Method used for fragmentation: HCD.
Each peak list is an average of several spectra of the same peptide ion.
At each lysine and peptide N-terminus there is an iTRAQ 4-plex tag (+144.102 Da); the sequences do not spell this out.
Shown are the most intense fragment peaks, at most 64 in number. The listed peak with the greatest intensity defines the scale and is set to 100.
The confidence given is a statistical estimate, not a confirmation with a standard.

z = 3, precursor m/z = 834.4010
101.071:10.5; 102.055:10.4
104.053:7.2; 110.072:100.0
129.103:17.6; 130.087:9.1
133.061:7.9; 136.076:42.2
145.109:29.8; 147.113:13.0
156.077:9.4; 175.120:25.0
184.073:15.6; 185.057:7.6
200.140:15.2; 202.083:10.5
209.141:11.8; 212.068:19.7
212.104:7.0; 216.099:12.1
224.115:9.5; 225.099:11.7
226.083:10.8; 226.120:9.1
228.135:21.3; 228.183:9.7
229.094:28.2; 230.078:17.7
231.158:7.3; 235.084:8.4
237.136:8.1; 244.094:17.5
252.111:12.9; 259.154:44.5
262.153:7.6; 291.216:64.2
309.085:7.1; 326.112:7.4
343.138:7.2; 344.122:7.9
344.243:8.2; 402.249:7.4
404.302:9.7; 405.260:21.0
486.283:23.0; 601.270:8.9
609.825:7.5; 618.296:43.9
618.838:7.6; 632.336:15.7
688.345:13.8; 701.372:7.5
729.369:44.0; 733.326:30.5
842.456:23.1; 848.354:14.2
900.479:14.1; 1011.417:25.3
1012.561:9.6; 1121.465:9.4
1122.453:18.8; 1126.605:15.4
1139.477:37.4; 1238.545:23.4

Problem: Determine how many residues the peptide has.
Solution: It contains 20 residues.

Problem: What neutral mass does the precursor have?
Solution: The calculation (m/z − 1.00728) × 3 returns 2500.181 Da.

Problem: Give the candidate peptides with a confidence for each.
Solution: NINENIGINHVQYDDQNNSR
P(correct): 0.99

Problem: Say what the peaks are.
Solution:
110.072: imm. H
259.154: b1+
729.369: b5+
618.296: y5+
136.076: imm. Y
1139.477: y9+
733.326: y6+
145.109: intact tag
229.094: int(NN)
1011.417: y8+
175.120: y1+
1238.545: y10+
842.456: b6+
486.283: b3+
228.135: int(IN)
1122.453: y9-NH3+
244.094: int(NE)
632.336: b10++
184.073: int(NS-H2O)
1126.605: b9+
200.140: int(IN-CO)
848.354: y7+
252.111: int(NH)
216.099: int(NE-CO)
209.141: int(HV-CO)
226.083: int(NE-H2O)
101.071: imm. Q
202.083: int(NS)
102.055: imm. E
1012.561: b8+
224.115: int(NH-CO)
1121.465: y9-H2O+
601.270: y5-NH3+
344.243: a2+
237.136: int(HV)
262.153: y2+
701.372: a5+
231.158: a1+

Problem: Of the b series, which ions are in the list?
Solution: b1, b3, b5, b6, b8, b9 and b10.

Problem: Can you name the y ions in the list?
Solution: y1, y2, y5, y6, y7, y8, y9 and y10.